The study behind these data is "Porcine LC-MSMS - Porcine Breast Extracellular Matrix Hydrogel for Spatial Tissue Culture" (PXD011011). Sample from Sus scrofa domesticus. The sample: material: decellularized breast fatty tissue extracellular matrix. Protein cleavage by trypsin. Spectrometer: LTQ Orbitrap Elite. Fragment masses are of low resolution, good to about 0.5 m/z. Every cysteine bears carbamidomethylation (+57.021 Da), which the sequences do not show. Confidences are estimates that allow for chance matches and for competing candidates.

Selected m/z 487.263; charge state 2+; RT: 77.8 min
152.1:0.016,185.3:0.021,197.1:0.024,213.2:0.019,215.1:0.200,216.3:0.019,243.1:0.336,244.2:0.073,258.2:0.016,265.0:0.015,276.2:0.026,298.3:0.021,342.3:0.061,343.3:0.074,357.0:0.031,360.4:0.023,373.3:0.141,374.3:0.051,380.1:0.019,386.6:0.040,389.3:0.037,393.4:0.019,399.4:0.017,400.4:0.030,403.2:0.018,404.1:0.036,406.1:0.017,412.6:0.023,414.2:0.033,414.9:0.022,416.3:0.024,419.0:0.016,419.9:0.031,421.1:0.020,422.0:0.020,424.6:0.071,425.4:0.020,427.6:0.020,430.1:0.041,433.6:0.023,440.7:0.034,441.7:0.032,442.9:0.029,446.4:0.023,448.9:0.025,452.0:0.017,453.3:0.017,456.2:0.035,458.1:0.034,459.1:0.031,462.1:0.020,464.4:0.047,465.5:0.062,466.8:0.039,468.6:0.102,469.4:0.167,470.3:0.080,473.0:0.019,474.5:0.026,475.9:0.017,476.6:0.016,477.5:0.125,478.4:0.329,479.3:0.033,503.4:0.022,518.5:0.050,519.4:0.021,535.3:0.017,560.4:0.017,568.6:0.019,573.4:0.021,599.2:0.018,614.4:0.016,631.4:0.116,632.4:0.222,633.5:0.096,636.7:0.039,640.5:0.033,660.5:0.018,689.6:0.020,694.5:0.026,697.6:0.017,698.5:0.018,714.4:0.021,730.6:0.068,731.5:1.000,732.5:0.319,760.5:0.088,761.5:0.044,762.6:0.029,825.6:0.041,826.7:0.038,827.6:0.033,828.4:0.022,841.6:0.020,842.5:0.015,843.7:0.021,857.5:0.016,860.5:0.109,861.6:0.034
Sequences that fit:
1. LEVNELEK	99%
Measured neutral mass: 972.511 Da
Peptide ends: one end was not made by the enzyme
Order not shown by the fragments: E7-K8
Explained peaks: {"215.1": "a2", "243.1": "b2", "276.2": "y2", "342.3": "b3", "389.3": "y3", "456.2": "b4", "478.4": "precursor-H2O 2+", "632.4": "y5", "633.5": "y5 iso1", "714.4": "y6-NH3", "731.5": "y6", "732.5": "y6 iso1", "860.5": "y7", "861.6": "y7 iso1"}